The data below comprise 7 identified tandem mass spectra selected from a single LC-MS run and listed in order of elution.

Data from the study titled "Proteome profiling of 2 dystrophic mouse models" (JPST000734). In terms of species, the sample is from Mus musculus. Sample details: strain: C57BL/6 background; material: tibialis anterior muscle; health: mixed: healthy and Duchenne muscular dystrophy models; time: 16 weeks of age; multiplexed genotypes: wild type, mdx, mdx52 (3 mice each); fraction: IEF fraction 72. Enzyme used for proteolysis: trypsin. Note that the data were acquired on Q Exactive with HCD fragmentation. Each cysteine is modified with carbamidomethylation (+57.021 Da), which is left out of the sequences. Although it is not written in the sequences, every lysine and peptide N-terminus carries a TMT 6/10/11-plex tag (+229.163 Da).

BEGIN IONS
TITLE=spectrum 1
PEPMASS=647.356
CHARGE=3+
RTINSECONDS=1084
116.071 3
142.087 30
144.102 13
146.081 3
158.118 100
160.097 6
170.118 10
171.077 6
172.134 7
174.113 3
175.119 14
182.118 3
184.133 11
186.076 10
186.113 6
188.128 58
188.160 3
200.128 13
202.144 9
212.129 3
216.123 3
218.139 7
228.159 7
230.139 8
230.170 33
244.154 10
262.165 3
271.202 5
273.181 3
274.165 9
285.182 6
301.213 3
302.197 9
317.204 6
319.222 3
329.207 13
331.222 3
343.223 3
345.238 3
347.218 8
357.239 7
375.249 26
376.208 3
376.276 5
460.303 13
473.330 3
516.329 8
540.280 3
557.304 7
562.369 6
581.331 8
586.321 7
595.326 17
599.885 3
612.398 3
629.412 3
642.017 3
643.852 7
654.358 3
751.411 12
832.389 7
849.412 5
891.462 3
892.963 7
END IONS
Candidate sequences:
1) SQEEEKPPPPSTR | 90%
Formula: C78[13C]8H140N20[15N]2O28
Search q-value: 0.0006
Annotation:
| m/z | ion |
|---|---|
| 175.12 | y1 |
| 230.17 | cleaved tag |
| 317.20 | b1 |
| 376.21 | y7(2+) |
| 540.28 | y5-NH3 |
| 557.30 | y5 |
| 586.32 | b6-H2O(2+) |
| 595.33 | b6(2+) |
| 643.85 | b7(2+) |
| 654.36 | y6 |
| 751.41 | y7 |
| 832.39 | b5 |

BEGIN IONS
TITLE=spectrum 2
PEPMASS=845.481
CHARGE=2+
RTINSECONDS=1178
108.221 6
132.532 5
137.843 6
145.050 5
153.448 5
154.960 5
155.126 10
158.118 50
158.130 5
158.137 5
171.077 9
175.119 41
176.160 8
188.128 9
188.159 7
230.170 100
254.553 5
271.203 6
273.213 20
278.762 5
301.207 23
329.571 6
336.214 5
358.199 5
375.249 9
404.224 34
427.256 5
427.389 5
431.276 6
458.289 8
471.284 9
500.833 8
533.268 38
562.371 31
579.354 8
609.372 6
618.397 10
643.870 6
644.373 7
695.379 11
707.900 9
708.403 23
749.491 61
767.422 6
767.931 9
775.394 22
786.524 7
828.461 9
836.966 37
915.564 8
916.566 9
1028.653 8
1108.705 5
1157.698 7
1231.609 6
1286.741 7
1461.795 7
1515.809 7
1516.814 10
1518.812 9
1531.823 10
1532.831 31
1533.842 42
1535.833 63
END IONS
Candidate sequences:
1) AQKELEEQTR | 99%
Formula: C66[13C]8H126N18[15N]2O24
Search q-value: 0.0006
Annotation:
| m/z | ion |
|---|---|
| 175.12 | y1 |
| 230.17 | cleaved tag |
| 273.21 | a1 |
| 301.21 | b1 |
| 404.22 | y3 |
| 533.27 | y4 |
| 579.35 | b6(2+) |
| 643.87 | b7(2+) |
| 644.37 | b7(2+) iso1 |
| 695.38 | y9(2+) |
| 707.90 | b8(2+) |
| 775.39 | y6 |
| 786.52 | b3 |
| 836.97 | prec-NH3(2+) |
| 915.56 | b4 |
| 916.57 | b4 iso1 |
| 1028.65 | b5 |
| 1157.70 | b6 |
| 1286.74 | b7 |

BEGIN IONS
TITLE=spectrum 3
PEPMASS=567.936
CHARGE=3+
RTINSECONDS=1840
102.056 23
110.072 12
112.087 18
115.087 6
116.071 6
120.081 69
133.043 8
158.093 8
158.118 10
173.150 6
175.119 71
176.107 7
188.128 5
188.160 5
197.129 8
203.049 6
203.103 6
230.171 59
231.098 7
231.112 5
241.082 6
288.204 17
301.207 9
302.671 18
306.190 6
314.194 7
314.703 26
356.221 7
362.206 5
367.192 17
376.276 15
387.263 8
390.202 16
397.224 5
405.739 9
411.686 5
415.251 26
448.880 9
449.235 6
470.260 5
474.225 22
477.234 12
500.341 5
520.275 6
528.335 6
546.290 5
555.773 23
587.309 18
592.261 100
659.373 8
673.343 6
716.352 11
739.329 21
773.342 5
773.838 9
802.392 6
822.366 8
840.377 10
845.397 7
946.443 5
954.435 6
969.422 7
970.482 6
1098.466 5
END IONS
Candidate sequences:
1) CSDFTEEICRR | 99%
Formula: C66[13C]4H113N20[15N]O24S2
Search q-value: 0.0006
Annotation:
| m/z | ion |
|---|---|
| 102.06 | Imm-E |
| 112.09 | Imm-R-NH3 |
| 120.08 | Imm-F |
| 133.04 | Imm-C(cam) |
| 158.09 | y1-NH3 |
| 175.12 | y1 |
| 203.10 | int TE-CO |
| 230.17 | cleaved tag |
| 231.10 | int TE |
| 302.67 | y4(2+) |
| 314.19 | y2-NH3 |
| 362.21 | a1 |
| 367.19 | y5(2+) |
| 390.20 | b1 |
| 449.24 | a2 |
| 474.23 | y3-NH3 |
| 477.23 | b2 |
| 555.77 | y8(2+) |
| 587.31 | y4-NH3 |
| 592.26 | b3 |
| 716.35 | y5-NH3 |
| 739.33 | b4 |
| 822.37 | b5-H2O |
| 840.38 | b5 |
| 845.40 | y6-NH3 |
| 946.44 | y7-NH3 |
| 969.42 | b6 |
| 1098.47 | b7 |

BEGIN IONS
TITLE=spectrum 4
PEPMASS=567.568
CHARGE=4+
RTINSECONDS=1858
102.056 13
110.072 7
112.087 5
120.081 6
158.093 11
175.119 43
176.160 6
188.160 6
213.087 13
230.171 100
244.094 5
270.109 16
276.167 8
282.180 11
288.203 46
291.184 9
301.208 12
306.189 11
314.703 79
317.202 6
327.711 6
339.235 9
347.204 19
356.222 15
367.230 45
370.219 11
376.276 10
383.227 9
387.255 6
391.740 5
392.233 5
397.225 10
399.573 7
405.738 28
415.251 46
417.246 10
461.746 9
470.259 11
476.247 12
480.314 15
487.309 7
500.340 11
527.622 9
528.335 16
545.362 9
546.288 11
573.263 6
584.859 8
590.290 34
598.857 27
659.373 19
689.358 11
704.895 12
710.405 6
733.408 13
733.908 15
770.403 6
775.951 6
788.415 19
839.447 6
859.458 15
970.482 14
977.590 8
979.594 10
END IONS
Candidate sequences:
1) HLTEEKPDGLVNEATR | 99%
Formula: C92[13C]8H165N25[15N]2O32
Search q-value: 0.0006
Annotation:
| m/z | ion |
|---|---|
| 102.06 | Imm-E |
| 110.07 | Imm-H |
| 112.09 | Imm-R-NH3 |
| 158.09 | y1-NH3 |
| 175.12 | y1 |
| 230.17 | cleaved tag |
| 270.11 | int PDG |
| 276.17 | y2 |
| 282.18 | b3-H2O(2+) |
| 291.18 | b3(2+) |
| 339.24 | a1 |
| 347.20 | y3 |
| 367.23 | b1 |
| 399.57 | b6(3+) |
| 476.25 | y4 |
| 480.31 | b2 |
| 573.26 | y5-NH3 |
| 590.29 | y5 |
| 598.86 | b6(2+) |
| 689.36 | y6 |
| 704.90 | b8(2+) |
| 710.41 | b4 |
| 733.41 | b9(2+) |
| 733.91 | b9(2+) iso1 |
| 839.45 | b5 |
| 859.46 | y8 |

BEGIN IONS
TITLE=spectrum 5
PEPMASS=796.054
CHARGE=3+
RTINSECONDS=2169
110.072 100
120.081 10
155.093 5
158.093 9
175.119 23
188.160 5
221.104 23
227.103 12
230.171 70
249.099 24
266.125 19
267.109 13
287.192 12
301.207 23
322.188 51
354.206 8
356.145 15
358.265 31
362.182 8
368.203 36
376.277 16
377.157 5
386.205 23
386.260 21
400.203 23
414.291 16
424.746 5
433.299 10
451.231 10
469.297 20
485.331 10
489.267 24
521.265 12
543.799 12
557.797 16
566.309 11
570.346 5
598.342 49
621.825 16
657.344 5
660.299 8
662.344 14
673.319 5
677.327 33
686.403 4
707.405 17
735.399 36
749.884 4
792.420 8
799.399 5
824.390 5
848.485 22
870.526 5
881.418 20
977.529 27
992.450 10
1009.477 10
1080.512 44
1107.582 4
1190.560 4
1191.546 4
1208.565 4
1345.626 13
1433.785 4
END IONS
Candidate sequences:
1) GVM(ox)EHLEHQAQGFPEEFR | 99%
Formula: C102[13C]4H157N28[15N]O32S
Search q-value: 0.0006
Annotation:
| m/z | ion |
|---|---|
| 110.07 | Imm-H |
| 120.08 | Imm-F |
| 158.09 | y1-NH3 |
| 175.12 | y1 |
| 227.10 | int PE |
| 230.17 | cleaved tag |
| 249.10 | int EH-H2O |
| 266.13 | int HQ |
| 267.11 | int EH |
| 287.19 | b1 |
| 322.19 | y2 |
| 356.15 | int PEE |
| 358.27 | a2 |
| 386.26 | b2 |
| 400.20 | b5(2+) |
| 451.23 | y3 |
| 469.30 | b3-CH4SO |
| 521.27 | b7(2+) |
| 598.34 | b4-CH4SO |
| 660.30 | y5-NH3 |
| 662.34 | b4 |
| 673.32 | y11(2+) |
| 677.33 | y5 |
| 735.40 | b5-CH4SO |
| 799.40 | b5 |
| 824.39 | y6 |
| 848.49 | b6-CH4SO |
| 881.42 | y7 |
| 977.53 | b7-CH4SO |
| 992.45 | y8-NH3 |
| 1009.48 | y8 |
| 1080.51 | y9 |
| 1190.56 | y10-H2O |
| 1191.55 | y10-NH3 |
| 1208.57 | y10 |
| 1345.63 | y11 |

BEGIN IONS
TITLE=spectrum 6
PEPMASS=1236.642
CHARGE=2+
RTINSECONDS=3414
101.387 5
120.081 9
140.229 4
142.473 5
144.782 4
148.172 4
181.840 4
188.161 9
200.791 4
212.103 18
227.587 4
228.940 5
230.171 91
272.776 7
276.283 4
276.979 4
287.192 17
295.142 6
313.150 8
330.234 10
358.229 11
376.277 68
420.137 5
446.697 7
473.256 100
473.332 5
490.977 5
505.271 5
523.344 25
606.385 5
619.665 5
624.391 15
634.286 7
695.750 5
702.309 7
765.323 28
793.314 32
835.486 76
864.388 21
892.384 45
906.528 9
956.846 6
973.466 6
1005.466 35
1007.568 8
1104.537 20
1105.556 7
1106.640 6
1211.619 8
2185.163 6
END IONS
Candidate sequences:
1) GADCCVLVFDVTAPNTFK | 99%
Formula: C104[13C]8H176N24[15N]2O32S2
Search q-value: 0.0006
Annotation:
| m/z | ion |
|---|---|
| 120.08 | Imm-F |
| 212.10 | int PN |
| 230.17 | cleaved tag |
| 287.19 | b1 |
| 295.14 | int PNT-H2O |
| 313.15 | int PNT |
| 330.23 | a2 |
| 358.23 | b2 |
| 376.28 | y1 |
| 420.14 | int CCV |
| 473.26 | b3 |
| 523.34 | y2 |
| 606.39 | y3-H2O |
| 624.39 | y3 |
| 765.32 | a5 |
| 793.31 | b5 |
| 835.49 | y5 |
| 864.39 | a6 |
| 892.38 | b6 |
| 906.53 | y6 |
| 1005.47 | b7 |
| 1007.57 | y7 |
| 1104.54 | b8 |
| 1106.64 | y8 |

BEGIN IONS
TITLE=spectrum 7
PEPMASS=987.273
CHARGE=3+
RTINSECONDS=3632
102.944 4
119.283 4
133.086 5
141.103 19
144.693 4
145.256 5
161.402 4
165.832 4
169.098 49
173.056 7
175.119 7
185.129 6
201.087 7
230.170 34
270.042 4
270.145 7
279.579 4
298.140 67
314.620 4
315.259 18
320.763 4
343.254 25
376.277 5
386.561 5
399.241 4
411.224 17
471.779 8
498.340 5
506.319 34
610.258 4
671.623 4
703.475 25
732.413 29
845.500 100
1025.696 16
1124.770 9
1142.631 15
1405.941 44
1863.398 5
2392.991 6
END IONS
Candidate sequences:
1) LYPELPAEIAEVPALVAVKPLLR | 90%
Formula: C135[13C]8H237N29[15N]2O35
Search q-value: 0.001
Annotation:
| m/z | ion |
|---|---|
| 141.10 | int PA-CO |
| 169.10 | int PA |
| 175.12 | y1 |
| 185.13 | int IA |
| 201.09 | int AE |
| 230.17 | cleaved tag |
| 298.14 | int PAE |
| 315.26 | a1 |
| 343.25 | b1 |
| 411.22 | int ELPA |
| 498.34 | y4 |
| 506.32 | b2 |
| 703.48 | y11(2+) |
| 732.41 | b4 |
| 845.50 | b5 |
| 1025.70 | y7 |
| 1124.77 | y8 |
| 1142.63 | b8 |
| 1405.94 | y11 |